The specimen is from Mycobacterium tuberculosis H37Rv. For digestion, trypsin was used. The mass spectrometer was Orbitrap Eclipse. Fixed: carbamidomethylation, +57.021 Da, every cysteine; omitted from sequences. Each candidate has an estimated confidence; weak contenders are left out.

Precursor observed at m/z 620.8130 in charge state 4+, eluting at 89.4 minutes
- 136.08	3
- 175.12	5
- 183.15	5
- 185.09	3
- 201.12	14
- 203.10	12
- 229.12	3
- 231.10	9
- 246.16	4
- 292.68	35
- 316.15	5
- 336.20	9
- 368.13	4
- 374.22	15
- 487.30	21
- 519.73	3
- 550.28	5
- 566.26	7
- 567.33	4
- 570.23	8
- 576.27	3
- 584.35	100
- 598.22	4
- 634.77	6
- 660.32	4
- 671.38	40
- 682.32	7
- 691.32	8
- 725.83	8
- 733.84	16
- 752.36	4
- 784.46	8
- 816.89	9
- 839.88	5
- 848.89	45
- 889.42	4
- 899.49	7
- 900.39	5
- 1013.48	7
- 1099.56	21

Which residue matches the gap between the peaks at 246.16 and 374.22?
With a residue mass of 128.06, glutamine (Q) matches the gap of 128.06.

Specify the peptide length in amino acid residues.
22 amino acid residues.

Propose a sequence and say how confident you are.
TEM[Oxidation]GYPLHGHELSLDISPLQAR 99%

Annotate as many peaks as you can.
175.12	y1
246.16	y2
374.22	y3
487.30	y4
584.35	y5
292.68	y5++
671.38	y6
336.20	y6++
899.49	y8
231.10	b2
598.22	b5
634.77	b11++
691.32	b12++
848.89	b15++
566.26	b15+++
567.33	y5-NH3
682.32	b12-H2O++
725.83	b13-H2O++
839.88	b15-H2O++
203.10	a2
570.23	a5
185.09	internal SP
201.12	internal LS
229.12	internal LD
316.15	internal SLD
368.13	internal M[Oxidation]GY
136.08	Y immonium

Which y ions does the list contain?
y1, y2, y3, y4, y5, y6 and y8.

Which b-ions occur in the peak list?
b2, b5, b11, b12 and b15.

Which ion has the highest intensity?
It is y5 at m/z 584.35: the last 5 residues (PLQAR), charge 1+.

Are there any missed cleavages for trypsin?
No missed sites.